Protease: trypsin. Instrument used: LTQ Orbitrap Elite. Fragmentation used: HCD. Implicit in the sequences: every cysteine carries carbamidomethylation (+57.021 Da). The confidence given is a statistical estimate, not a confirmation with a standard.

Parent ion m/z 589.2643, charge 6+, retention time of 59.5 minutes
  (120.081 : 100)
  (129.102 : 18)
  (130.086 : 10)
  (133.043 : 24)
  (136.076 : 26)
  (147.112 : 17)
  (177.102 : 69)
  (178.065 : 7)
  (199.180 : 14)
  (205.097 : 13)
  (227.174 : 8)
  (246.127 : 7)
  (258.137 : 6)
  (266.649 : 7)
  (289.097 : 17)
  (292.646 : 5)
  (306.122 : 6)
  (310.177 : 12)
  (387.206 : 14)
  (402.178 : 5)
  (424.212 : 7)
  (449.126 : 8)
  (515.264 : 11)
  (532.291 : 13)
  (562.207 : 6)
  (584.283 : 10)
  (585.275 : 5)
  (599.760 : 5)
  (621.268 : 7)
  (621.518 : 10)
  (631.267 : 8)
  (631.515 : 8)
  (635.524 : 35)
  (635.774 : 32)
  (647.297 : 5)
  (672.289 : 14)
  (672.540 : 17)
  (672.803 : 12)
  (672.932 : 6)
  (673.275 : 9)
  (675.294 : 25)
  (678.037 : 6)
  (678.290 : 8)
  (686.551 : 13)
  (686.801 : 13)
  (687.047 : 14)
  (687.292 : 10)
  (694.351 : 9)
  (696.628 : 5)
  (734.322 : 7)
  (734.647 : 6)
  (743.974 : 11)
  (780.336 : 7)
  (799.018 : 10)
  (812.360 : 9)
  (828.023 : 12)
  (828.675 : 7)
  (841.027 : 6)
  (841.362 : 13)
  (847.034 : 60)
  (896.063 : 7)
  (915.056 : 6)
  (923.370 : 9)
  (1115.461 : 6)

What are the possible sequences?
LLCQCLGFGSGHFRCDSSRWCHDNGVNYK, probability 0.99

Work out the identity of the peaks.
imm F = 120.081; y1-H2O = 129.102; y1-NH3 = 130.086; imm C(cam) = 133.043; imm Y = 136.076; y1 = 147.112; a2 = 199.180; b2 = 227.174; y2 = 310.177; b3 = 387.206; internal LCQ = 402.178; y3 = 424.212; internal CQC = 449.126; b4 = 515.264; internal LCQC = 562.207; a5 = 647.297; b5 = 675.294; y6 = 694.351; y17 3+ = 734.322; y19 3+ = 799.018; y20 3+ = 828.023; y21 3+ = 847.034; y22 3+ = 896.063; y23 3+ = 915.056

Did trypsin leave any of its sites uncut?
2, on the C-terminal side of R14 and R19.

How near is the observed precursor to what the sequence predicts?
The calculated m/z equals 589.2620; accordingly, the error equals +3.9 ppm.